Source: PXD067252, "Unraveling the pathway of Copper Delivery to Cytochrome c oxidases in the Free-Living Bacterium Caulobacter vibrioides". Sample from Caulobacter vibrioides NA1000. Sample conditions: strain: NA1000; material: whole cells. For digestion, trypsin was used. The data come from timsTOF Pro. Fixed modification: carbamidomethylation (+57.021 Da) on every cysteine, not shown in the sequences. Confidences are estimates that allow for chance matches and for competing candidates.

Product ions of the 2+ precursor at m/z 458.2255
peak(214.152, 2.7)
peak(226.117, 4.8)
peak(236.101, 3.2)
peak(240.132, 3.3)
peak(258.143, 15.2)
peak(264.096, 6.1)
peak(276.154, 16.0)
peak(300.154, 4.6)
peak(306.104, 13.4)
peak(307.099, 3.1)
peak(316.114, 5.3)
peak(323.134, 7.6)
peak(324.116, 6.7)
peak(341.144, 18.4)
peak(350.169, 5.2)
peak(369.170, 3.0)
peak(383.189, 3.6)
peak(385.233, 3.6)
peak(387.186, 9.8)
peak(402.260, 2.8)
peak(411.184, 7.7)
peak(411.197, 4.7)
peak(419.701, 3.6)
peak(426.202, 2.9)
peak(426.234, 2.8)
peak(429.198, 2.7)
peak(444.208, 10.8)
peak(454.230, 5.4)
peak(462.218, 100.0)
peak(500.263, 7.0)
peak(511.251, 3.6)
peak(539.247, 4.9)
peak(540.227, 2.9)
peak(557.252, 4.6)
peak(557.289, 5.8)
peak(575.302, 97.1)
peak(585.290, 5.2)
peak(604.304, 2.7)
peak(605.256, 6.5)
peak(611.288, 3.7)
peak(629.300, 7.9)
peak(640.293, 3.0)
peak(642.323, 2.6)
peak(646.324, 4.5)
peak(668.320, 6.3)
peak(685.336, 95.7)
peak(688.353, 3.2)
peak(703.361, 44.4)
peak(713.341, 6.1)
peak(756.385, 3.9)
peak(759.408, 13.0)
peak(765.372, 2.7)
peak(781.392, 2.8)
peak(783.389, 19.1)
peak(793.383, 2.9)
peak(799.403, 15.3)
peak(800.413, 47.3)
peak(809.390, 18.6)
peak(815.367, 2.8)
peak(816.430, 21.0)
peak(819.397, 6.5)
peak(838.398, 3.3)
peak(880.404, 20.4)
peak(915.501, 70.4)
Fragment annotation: 276.154 [y2], 462.218 [y4], 575.302 [y5], 703.361 [y6], 800.413 [y7], 341.144 [b3], 454.230 [b4], 511.251 [b5], 640.293 [b6], 258.143 [y2-H2O], 387.186 [y3-H2O], 444.208 [y4-H2O], 557.289 [y5-H2O], 783.389 [y7-NH3], 323.134 [b3-H2O], 324.116 [b3-NH3], 426.234 [a4], 226.117 [internal PQ], 300.154 [internal IGE], 316.114 [internal GEE], 429.198 [internal IGEE]
Sequences that fit:
  DPQIGEEK - 0.99
Modified residues: none; Calculated monoisotopic mass: 914.4345 Da; Share of listed intensity explained: 51%; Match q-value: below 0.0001; From protein: Elongation factor Tu (tufA, Q99QM0); Location: 183-190